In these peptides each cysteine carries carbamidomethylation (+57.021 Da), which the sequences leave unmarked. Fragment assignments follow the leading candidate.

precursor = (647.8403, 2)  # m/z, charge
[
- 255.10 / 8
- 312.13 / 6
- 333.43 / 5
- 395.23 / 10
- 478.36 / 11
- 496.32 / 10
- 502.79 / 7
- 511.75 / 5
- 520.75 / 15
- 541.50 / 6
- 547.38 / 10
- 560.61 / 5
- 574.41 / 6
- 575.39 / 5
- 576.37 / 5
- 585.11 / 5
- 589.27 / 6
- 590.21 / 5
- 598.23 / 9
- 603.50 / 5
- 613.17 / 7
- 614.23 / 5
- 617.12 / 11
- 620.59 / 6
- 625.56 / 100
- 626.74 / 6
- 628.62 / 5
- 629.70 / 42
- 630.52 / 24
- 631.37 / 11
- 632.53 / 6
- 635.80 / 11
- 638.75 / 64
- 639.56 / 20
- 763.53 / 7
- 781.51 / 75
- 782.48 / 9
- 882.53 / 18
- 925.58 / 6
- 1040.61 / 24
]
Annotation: 547.38 (y5), 781.51 (y7 +PH), 882.53 (y8 +T), 1040.61 (y10 +GT), 520.75 (y10^2), 255.10 (b2 +[+26.0157]-VE), 312.13 (b3 +G), 763.53 (y7-18), 576.37 (y11-18^2), 395.23 (b4-18), 496.32 (b5-18), 638.75 (precursor-18^2), 782.48 (y7 iso1)
Proposed sequence: [+26.0157]-VEGTTPHTITGR (80%)
Neutral mass: 1293.666 Da

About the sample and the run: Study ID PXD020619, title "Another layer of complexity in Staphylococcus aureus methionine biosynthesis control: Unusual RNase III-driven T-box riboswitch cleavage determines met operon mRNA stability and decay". Sample from Staphylococcus aureus subsp. aureus str. Newman. Enzymatic digestion was performed using trypsin. The technique used to fragment the peptides was CID. MS2 resolution: low (0.5 m/z tolerance).